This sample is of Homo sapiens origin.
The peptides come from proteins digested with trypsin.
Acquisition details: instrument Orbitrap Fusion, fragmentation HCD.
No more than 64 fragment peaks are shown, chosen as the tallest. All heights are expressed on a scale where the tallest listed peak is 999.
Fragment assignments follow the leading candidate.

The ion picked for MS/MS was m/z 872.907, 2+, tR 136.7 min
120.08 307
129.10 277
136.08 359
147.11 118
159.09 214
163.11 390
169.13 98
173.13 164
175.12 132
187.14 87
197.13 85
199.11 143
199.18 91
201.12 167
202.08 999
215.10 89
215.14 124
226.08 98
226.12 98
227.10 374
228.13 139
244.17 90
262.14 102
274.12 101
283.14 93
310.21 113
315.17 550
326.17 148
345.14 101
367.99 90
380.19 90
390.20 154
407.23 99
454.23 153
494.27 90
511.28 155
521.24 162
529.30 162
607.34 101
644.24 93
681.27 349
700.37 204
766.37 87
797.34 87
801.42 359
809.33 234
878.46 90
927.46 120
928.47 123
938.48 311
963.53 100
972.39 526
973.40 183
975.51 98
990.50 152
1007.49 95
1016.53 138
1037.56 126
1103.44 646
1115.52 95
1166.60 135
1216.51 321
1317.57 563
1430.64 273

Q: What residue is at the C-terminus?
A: It is lysine (K).

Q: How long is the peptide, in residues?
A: The peptide is 14 residues long.

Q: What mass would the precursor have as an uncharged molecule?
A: 1743.799 Da. Working: subtract the proton mass 1.00728 from the m/z, then multiply by 2.

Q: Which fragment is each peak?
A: y1 +K (147.11); y2 +D (262.14); y3 +Q (390.20); y4 +M (521.24); y5 +C[Carbamidomethyl] (681.27); y6 +Q (809.33); y7 +Y (972.39); y8 +M (1103.44); y9 +L (1216.51); y10 +T (1317.57); y11 +L (1430.64); b2 +SN (202.08); b3 +I (315.17); b5 +LT (529.30); y1-H2O (129.10); b5-H2O (511.28); int. LT-CO (187.14); int. LT-H2O (197.13); int. LT (215.14); int. NI (228.13); imm. Y (136.08)

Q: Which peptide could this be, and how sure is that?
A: SNILTLMYQC[Carbamidomethyl]MQDK
Reliability: very high

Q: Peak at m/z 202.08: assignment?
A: Peak m/z 202.08 -> b2: the first 2 residues (SN), charge 1+.

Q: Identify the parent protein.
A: Transportin-1 (TNPO1, Q92973), residues 674 to 687.